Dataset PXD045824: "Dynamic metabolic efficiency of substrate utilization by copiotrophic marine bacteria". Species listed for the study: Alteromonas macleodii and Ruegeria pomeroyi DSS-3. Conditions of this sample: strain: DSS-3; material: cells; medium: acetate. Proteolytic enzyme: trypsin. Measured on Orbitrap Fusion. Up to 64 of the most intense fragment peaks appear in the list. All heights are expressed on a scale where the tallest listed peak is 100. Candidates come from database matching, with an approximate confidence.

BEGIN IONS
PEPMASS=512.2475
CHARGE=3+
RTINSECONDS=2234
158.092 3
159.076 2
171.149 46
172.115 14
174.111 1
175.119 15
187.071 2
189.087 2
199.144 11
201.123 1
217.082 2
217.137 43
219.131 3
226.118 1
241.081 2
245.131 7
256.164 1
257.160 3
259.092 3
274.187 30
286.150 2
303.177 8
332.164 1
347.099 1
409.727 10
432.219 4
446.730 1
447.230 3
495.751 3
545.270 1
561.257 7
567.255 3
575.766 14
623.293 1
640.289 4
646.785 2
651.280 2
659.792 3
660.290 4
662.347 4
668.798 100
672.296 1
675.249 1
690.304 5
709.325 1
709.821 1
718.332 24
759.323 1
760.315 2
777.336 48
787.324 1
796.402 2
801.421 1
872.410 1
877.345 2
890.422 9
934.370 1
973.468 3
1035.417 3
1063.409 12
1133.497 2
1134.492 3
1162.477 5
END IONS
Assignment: VVGEC[Carbamidomethyl]GDRTGTEVR - almost certain
Modified residues: carbamidomethylation on C5
Precursor mass error: +0.1 ppm
Matched intensity: 59%
Organism: Ruegeria pomeroyi
Precursor neutral mass: 1533.721 Da
Residues whose order the peaks leave open: G6-D7, T9-E12
What each peak is: 158.092: y1-NH3, 159.076: int TG, 171.149: a2, 175.119: y1, 187.071: int GE, 199.144: b2, 256.164: b3, 257.160: y2-NH3, 274.187: y2, 347.099: int GEC[Carbamidomethyl], 409.727: y7++, 495.751: y9++, 567.255: y10-NH3++, 575.766: y10++, 640.289: y11++, 659.792: y12-H2O++, 660.290: y12-NH3++, 662.347: y6, 668.798: y12++, 672.296: b13-NH3++, 709.325: y13-H2O++, 709.821: y13-NH3++, 718.332: y13++, 801.421: y7-NH3, 973.468: y9-NH3, 1133.497: y10-NH3
Likely co-fragmented peptide: MLSEEEQR (2+), giving 245.131: b2, 303.177: y2, 332.164: b3, 432.219: y3, 690.304: y5, 777.336: y6, 890.422: y7